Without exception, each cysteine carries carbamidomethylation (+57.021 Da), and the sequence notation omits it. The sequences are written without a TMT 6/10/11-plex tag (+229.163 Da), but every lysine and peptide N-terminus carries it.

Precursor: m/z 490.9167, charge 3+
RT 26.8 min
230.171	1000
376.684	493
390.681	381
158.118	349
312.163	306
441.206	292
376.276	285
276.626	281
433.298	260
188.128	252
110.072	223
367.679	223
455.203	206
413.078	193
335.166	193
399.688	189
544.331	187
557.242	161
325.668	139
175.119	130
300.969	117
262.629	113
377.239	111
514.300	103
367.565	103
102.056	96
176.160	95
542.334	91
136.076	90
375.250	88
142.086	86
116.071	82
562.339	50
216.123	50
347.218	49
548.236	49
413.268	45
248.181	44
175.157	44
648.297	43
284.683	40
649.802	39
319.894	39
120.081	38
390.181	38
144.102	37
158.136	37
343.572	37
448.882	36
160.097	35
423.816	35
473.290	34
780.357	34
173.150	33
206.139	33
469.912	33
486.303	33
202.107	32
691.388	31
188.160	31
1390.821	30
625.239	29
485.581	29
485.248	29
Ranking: {"FHVEEEGK with a calcium ion in place of two protons (+37.947 Da) (unlocalised)": "90%"}
Precursor neutral mass: 1469.728 Da
Assignments:
230.171	1000 cleaved tag
376.684	493 unassigned
390.681	381 b4^2+
158.118	349 unassigned
312.163	306 unassigned
441.206	292 unassigned
376.276	285 y1
276.626	281 unassigned
433.298	260 y2
188.128	252 unassigned
110.072	223 immonium H
367.679	223 unassigned
455.203	206 b5^2+
413.078	193 unassigned
335.166	193 unassigned
399.688	189 unassigned
544.331	187 y3-H2O
557.242	161 unassigned
325.668	139 unassigned
175.119	130 unassigned
300.969	117 unassigned
262.629	113 unassigned
377.239	111 b1
514.300	103 b2
367.565	103 unassigned
102.056	96 immonium E
176.160	95 unassigned
542.334	91 unassigned
136.076	90 unassigned
375.250	88 unassigned
142.086	86 unassigned
116.071	82 unassigned
562.339	50 y3
216.123	50 unassigned
347.218	49 unassigned
548.236	49 b7^2+
413.268	45 unassigned
248.181	44 unassigned
175.157	44 unassigned
648.297	43 unassigned
284.683	40 unassigned
649.802	39 unassigned
319.894	39 unassigned
120.081	38 immonium F
390.181	38 unassigned
144.102	37 unassigned
158.136	37 unassigned
343.572	37 unassigned
448.882	36 unassigned
160.097	35 unassigned
423.816	35 unassigned
473.290	34 unassigned
780.357	34 b4
173.150	33 unassigned
206.139	33 unassigned
469.912	33 unassigned
486.303	33 a2
202.107	32 unassigned
691.388	31 y4
188.160	31 unassigned
1390.821	30 unassigned
625.239	29 unassigned
485.581	29 unassigned
485.248	29 unassigned

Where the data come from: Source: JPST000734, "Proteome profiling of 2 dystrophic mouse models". Organism(s): Mus musculus. The sample: strain: C57BL/6 background; material: tibialis anterior muscle; health: mixed: healthy and Duchenne muscular dystrophy models; time: 16 weeks of age; multiplexed genotypes: wild type, mdx, mdx52 (3 mice each); fraction: IEF fraction 71. Enzyme used for proteolysis: trypsin. Fragmentation was carried out by HCD, with Q Exactive as the instrument.